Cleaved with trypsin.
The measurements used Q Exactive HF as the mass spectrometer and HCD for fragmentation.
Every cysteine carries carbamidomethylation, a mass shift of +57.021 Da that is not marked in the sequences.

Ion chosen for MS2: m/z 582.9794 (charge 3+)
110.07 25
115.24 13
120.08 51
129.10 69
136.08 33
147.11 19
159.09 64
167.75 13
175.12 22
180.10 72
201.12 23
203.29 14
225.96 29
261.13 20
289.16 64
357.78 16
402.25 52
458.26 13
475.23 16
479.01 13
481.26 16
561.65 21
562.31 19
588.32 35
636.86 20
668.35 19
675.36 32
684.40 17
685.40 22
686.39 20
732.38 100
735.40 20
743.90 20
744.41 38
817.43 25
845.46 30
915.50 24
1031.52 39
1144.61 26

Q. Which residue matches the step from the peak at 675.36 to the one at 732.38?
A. Observed difference: 57.02. Matching residue: glycine (G). Residue mass: 57.02.

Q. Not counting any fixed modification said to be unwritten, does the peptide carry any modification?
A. Reportable modification: yes; oxidation on M2.

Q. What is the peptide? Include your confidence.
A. LM(ox)DVKLGELGSWLGGR [99%]

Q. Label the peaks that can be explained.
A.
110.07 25 unknown
115.24 13 unknown
120.08 51 unknown
129.10 69 unknown
136.08 33 unknown
147.11 19 unknown
159.09 64 immonium W
167.75 13 unknown
175.12 22 y1
180.10 72 unknown
201.12 23 unknown
203.29 14 unknown
225.96 29 unknown
261.13 20 b2
289.16 64 y3
357.78 16 unknown
402.25 52 y4
458.26 13 unknown
475.23 16 b4
479.01 13 unknown
481.26 16 unknown
561.65 21 p-CH4SO^3+
562.31 19 unknown
588.32 35 y5
636.86 20 y12^2+
668.35 19 unknown
675.36 32 y6
684.40 17 unknown
685.40 22 unknown
686.39 20 y13^2+
732.38 100 y7
735.40 20 y14-NH3^2+
743.90 20 y14^2+
744.41 38 unknown
817.43 25 y15^2+
845.46 30 y8
915.50 24 unknown
1031.52 39 y10
1144.61 26 y11

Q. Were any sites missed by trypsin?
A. Yes; the enzyme missed 1, after K5.